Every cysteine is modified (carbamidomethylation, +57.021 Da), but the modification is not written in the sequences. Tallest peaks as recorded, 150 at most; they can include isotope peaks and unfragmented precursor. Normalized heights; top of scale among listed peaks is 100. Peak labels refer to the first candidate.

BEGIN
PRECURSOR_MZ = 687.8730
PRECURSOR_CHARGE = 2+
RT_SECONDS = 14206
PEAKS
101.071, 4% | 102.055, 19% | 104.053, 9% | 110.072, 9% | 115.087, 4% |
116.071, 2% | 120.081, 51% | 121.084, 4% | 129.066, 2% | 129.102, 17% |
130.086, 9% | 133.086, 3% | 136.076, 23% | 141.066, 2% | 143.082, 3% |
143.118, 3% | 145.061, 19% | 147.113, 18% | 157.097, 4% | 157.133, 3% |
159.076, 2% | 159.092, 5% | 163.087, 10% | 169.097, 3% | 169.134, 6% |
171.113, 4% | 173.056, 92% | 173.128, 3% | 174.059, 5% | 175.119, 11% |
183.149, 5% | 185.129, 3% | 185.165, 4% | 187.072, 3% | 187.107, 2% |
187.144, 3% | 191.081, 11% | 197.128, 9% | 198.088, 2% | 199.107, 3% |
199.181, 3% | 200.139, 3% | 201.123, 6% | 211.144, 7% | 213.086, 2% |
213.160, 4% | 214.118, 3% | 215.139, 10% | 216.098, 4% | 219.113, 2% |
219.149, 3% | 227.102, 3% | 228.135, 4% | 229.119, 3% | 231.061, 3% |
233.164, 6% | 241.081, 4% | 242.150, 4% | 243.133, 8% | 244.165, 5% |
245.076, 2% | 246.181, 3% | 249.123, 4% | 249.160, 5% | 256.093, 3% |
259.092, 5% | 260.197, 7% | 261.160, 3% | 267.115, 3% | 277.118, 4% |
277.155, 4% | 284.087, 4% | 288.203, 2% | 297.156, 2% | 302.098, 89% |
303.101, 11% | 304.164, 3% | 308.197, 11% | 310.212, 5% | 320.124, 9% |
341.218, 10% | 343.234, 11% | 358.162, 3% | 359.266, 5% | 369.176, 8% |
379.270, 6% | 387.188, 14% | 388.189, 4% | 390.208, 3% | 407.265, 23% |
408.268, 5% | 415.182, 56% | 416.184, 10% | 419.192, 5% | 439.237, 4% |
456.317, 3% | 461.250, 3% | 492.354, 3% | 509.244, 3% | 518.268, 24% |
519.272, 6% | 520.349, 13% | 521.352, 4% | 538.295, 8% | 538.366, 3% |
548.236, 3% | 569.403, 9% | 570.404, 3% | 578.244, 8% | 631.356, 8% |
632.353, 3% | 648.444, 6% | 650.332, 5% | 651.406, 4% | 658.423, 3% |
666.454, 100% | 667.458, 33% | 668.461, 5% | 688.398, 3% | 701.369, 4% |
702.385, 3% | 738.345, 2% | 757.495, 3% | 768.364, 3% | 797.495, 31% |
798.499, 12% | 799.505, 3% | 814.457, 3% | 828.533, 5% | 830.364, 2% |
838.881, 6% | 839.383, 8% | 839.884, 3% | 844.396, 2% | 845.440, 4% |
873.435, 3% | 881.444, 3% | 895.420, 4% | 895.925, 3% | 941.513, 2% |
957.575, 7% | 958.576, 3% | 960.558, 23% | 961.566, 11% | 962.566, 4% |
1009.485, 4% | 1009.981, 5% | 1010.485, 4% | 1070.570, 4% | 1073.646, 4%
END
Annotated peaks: immonium E (102.055), immonium M (104.053), y1-H2O (129.102), y1-NH3 (130.086), immonium Y (136.076), a1 (145.061), y1 (147.113), b1 (173.056), b1 13C (174.059), internal-PL-CO (183.149), internal-LV-CO (185.165), internal-PL (211.144), internal-LV (213.160), internal-EL-CO (215.139), internal-EL (243.133), internal-LY-CO (249.160), y2 (260.197), internal-LY (277.155), b2-H2O (284.087), b2 (302.098), b2 13C (303.101), internal-PPL (308.197), internal-PLV (310.212), y3 (359.266), a3 (387.188), a3 13C (388.189), internal-PPLV (407.265), internal-PPLV 13C (408.268), b3 (415.182), b3 13C (416.184), internal-MPPL (439.237), internal-PPLVI (520.349), internal-PPLVI 13C (521.352), y5 (569.403), y5 13C (570.404), b4 (578.244), y6 (666.454), y6 13C (667.458), y6 13C2 (668.461), y7 (797.495), y7 13C (798.499), y7 13C2 (799.505), y8 (960.558), y8 13C (961.566), y8 13C2 (962.566), y9 (1073.646)
Suggested sequence: (carb)-EELYMPPLVIK
Certainty: near certain
PTMs: carbamylation on the N-terminus
Monoisotopic mass: 1373.7265 Da
Precursor mass error: +3.6 ppm
Bond coverage: 9 of 10
Protein's organism: Homo sapiens
Neutral mass: 1373.731 Da
Order not fixed by the main ion series: P7-L8

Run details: The analysed material came from Homo sapiens. The proteins underwent trypsin digestion. Fragmentation = HCD.